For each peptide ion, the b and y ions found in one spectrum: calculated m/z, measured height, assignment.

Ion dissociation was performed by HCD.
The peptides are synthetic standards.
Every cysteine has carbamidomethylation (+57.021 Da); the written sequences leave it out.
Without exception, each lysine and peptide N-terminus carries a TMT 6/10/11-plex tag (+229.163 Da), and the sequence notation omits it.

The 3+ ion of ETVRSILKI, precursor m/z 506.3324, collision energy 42
132.102 ... 70 y1
358.219 ... 410 b4 2+
359.213 ... 350 b1
401.735 ... 120 b5 2+
458.277 ... 70 b6 2+
460.260 ... 619 b2
479.834 ... 50 y6 2+
489.360 ... 999 y2
514.819 ... 100 b7 2+
529.368 ... 60 y7 2+
559.329 ... 320 b3
579.892 ... 260 y8 2+
602.444 ... 749 y3
715.528 ... 180 y4
802.560 ... 240 y5
915.546 ... 20 b6
1028.630 ... 80 b7

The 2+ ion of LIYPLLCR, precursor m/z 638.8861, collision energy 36
175.119 ... 490 y1
335.150 ... 80 y2
343.254 ... 839 b1
448.234 ... 50 y3
456.338 ... 659 b2
561.318 ... 30 y4
619.402 ... 999 b3
658.370 ... 490 y5
716.454 ... 80 b4
821.434 ... 519 y6
829.539 ... 629 b5
934.518 ... 729 y7
942.623 ... 270 b6
1102.653 ... 110 b7

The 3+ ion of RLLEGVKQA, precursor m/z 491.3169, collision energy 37
193.639 ... 639 b1 2+
218.114 ... 300 y2
250.181 ... 190 b2 2+
288.189 ... 10 y3 2+
306.723 ... 230 b3 2+
371.245 ... 999 b4 2+
386.271 ... 310 b1
399.755 ... 649 b5 2+
449.290 ... 290 b6 2+
499.355 ... 30 b2
575.371 ... 619 y3
612.439 ... 40 b3
627.919 ... 260 b7 2+
674.440 ... 80 y4
691.948 ... 20 b8 2+
731.461 ... 290 y5
741.482 ... 90 b4
798.503 ... 100 b5
860.504 ... 70 y6
897.572 ... 140 b6
973.588 ... 40 y7
1086.672 ... 30 y8

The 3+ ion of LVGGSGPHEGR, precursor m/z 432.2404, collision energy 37
175.119 ... 999 y1
232.140 ... 519 y2
249.625 ... 609 y4 2+
298.151 ... 350 y5 2+
326.662 ... 180 y6 2+
343.254 ... 659 b1
361.183 ... 759 y3
427.199 ... 70 y9 2+
442.323 ... 350 b2
498.242 ... 729 y4
499.344 ... 250 b3
556.366 ... 430 b4
595.295 ... 330 y5
643.398 ... 370 b5
652.316 ... 150 y6
700.419 ... 689 b6
796.370 ... 80 y8
853.391 ... 260 y9
952.460 ... 150 y10

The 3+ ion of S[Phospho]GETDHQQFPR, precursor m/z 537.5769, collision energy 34
175.119 ... 430 y1
272.172 ... 579 y2
397.169 ... 80 b1
406.712 ... 609 y6 2+
419.240 ... 350 y3
468.687 ... 300 b6 2+
514.749 ... 80 y8 2+
532.716 ... 240 b7 2+
547.299 ... 979 y4
583.233 ... 150 b3
596.745 ... 310 b8 2+
670.279 ... 90 b9 2+
675.357 ... 999 y5
799.307 ... 440 b5
812.416 ... 80 y6